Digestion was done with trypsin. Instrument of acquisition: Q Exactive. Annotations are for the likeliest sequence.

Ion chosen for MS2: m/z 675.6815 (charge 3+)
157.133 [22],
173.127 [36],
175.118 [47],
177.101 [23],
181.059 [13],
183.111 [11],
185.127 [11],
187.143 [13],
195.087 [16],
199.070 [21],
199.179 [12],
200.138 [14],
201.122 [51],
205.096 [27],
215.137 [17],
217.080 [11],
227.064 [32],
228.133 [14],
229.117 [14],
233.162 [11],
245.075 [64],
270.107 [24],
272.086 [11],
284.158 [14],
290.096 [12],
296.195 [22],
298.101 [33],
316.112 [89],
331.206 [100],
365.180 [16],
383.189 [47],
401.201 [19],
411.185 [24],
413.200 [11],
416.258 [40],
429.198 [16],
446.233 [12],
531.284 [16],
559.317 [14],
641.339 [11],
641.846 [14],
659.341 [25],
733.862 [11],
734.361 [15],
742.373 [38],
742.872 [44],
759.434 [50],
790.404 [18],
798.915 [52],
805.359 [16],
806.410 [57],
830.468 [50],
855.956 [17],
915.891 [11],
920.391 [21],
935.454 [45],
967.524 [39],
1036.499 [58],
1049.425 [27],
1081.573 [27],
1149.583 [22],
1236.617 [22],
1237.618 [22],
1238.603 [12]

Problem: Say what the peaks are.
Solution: 175.118 [y1 +R]; 331.206 [y3 +GV]; 446.233 [y4 +D]; 559.317 [y5 +I]; 759.434 [y7 +SI]; 830.468 [y8 +A]; 967.524 [y9 +H]; 1081.573 [y10 +N]; 641.339 [y12²⁺ +SL]; 742.373 [y14²⁺ +SD]; 798.915 [y15²⁺ +I]; 245.075 [b2 +ED]; 316.112 [b3 +A]; 429.198 [b4 +I]; 733.862 [b14²⁺]; 790.404 [b15²⁺ +I]; 227.064 [b2-H2O]; 298.101 [b3-H2O]; 411.185 [b4-H2O]; 217.080 [a2]; 401.201 [a4]; 157.133 [internal AI-CO]; 173.127 [internal IS-CO]; 183.111 [internal IS-H2O]; 185.127 [internal AI]; 200.138 [internal LN-CO]; 201.122 [internal IS]; 228.133 [internal LN]; 229.117 [internal ID]; 272.086 [internal SDS-H2O]; 290.096 [internal SDS]; 641.846 [y12²⁺+i]; 734.361 [b14²⁺+i]; 742.872 [y14²⁺+i]

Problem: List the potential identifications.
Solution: EDAIISDSLNHASIIDGVR (near certain)

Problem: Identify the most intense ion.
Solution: m/z 331.206, ion y3, the last 3 residues (GVR), charge 1+.

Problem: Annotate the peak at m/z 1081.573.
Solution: m/z 1081.573 represents y10, namely the last 10 residues (NHASIIDGVR), charge 1+.